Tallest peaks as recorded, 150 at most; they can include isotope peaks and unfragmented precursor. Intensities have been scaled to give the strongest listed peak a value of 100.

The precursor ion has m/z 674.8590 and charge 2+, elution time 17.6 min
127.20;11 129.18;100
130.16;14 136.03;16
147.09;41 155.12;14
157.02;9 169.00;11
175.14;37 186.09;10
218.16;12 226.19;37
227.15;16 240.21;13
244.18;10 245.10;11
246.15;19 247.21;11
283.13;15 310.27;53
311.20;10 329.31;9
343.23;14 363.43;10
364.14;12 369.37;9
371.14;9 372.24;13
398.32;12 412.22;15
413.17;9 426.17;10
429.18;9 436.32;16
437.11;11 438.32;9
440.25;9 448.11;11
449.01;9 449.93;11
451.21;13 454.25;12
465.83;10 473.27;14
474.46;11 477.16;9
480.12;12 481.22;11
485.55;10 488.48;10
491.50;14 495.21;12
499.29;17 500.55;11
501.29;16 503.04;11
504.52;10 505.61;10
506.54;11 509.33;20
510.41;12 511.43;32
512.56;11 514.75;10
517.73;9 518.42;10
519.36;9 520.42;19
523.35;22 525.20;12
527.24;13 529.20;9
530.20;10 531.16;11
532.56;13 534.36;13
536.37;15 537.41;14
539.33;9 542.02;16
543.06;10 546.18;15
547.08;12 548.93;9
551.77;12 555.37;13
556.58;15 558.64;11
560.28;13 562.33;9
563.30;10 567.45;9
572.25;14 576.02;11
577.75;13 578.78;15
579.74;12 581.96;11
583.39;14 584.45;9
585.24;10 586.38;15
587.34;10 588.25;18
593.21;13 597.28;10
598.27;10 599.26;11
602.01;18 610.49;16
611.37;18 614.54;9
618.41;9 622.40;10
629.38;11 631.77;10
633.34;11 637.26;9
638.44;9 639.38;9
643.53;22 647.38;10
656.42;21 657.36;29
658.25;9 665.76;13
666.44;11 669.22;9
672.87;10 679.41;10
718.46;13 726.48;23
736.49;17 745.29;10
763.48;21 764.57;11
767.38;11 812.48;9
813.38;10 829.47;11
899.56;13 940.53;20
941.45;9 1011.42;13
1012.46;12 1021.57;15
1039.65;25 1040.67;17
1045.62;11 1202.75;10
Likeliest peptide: SSEGPKPEKVYK 0.99
Matched intensity: 22% | Protein: Protein PRRC2C (Prrc2c, Q3TLH4) | Position in protein: 950-961 | Taxon: Mus musculus | Residues whose order the peaks leave open: G4-K6
Peak identities: 129.18 y1-H2O | 310.27 y2 | 147.09 a2 or y1 | 175.14 b2 | 511.43 b10-H2O++ | 1039.65 b10 | 763.48 y6 | 940.53 b9 | 1040.67 b10 isotope | 1021.57 b10-H2O | 586.38 b6 | 537.41 y4 | 666.44 y5 | 1045.62 y9 | 764.57 y6 isotope | 1202.75 b11 | 440.25 b5-H2O | 941.45 b9 isotope | 812.48 b8

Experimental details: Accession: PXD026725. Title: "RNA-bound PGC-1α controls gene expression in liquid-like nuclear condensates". Sample organism: Mus musculus. Proteins were proteolysed with trypsin. Fragment masses are of low resolution, good to about 0.5 m/z.